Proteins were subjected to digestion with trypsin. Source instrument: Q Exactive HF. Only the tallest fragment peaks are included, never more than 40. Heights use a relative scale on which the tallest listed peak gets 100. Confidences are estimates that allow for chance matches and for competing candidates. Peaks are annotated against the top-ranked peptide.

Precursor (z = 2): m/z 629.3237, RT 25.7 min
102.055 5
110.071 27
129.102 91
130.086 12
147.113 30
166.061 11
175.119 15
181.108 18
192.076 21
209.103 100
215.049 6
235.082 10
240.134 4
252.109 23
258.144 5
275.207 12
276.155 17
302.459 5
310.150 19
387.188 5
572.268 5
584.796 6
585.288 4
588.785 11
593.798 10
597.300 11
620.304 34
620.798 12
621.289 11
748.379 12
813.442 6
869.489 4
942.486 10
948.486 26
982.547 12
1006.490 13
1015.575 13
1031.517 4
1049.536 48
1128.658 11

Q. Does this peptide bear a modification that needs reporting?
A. No, nothing to report.

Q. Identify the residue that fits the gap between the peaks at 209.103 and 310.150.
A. A gap of 101.047 fits threonine (T), residue mass 101.048.

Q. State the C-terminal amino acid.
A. It is lysine (K).

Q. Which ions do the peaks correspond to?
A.
  147.113 y1 +K
  276.155 y2 +E
  948.486 y8
  1049.536 y9 +T
  593.798 y10++ +H
  209.103 b2 +AH
  310.150 b3 +T
  129.102 y1-H2O
  130.086 y1-NH3
  258.144 y2-H2O
  387.188 y3-H2O
  1031.517 y9-H2O
  584.796 y10-H2O++
  585.288 y10-NH3++
  181.108 a2
  102.055 immonium E
  110.071 immonium H

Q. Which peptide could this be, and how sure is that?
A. AHTSITELEEK
ID confidence: very likely, 90%
Alternative assignments: none